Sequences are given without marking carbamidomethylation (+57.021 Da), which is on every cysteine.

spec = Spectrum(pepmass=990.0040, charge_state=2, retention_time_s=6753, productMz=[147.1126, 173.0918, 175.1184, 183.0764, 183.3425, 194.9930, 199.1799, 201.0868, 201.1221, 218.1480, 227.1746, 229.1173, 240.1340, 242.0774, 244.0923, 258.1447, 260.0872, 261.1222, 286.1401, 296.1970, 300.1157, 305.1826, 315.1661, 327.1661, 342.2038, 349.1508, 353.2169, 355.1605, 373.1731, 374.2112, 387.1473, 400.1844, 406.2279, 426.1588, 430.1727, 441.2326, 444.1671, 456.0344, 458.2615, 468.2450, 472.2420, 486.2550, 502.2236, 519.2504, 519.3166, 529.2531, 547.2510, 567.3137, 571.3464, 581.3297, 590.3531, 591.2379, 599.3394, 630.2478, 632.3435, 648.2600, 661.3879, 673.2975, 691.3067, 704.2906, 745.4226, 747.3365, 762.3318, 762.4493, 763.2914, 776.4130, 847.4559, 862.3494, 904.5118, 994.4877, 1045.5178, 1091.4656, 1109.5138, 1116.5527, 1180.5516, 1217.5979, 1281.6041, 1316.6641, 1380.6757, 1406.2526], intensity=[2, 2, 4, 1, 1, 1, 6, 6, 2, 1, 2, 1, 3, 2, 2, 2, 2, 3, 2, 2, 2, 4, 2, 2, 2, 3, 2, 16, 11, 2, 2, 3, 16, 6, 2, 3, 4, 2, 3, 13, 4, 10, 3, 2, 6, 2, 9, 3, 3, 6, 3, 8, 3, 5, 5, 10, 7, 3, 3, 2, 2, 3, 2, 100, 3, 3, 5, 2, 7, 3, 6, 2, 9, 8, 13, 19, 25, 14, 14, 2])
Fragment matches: 147.11: y1 +K | 218.15: y2 +A | 305.18: y3 +S | 406.23: y4 +T | 519.32: y5 +I | 590.35: y6 +A | 661.39: y7 +A | 776.41: y8 +D | 847.46: y9 +A | 994.49: y10 +M(+15.99) | 1109.51: y11 +D | 1180.55: y12 +A | 1281.60: y13 +T | 1380.68: y14 +V | 227.17: b2 +IL | 342.20: b3 +D | 486.26: b5 +GS | 599.34: b6 +I | 201.12: y2-NH3 | 1045.52: y11-CH4SO | 1116.55: y12-CH4SO | 1217.60: y13-CH4SO | 1316.66: y14-CH4SO | 468.25: b5-H2O | 581.33: b6-H2O | 199.18: a2 | 458.26: a5 | 571.35: a6 | 240.13: int(GSI-H2O) | 242.08: int(DGS-H2O) | 258.14: int(GSI) | 260.09: int(DGS) | 286.14: int(LDG) | 373.17: int(LDGS)
Call: ILDGSIVTADM(+15.99)ADAAITSAK (0.99)
Elemental formula: C83H143N21O32S; Calculated monoisotopic mass: 1977.9929 Da; Explained intensity: 47%; Protein match: Cell wall surface anchor family protein (Bd2872, Q6MJA9); Protein's organism: Bdellovibrio bacteriovorus; Observed mass: 1977.993 Da; Order not shown by the fragments: G4-S5

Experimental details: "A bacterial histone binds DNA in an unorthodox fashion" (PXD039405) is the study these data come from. Protease used: trypsin. Which fragmentation method? HCD.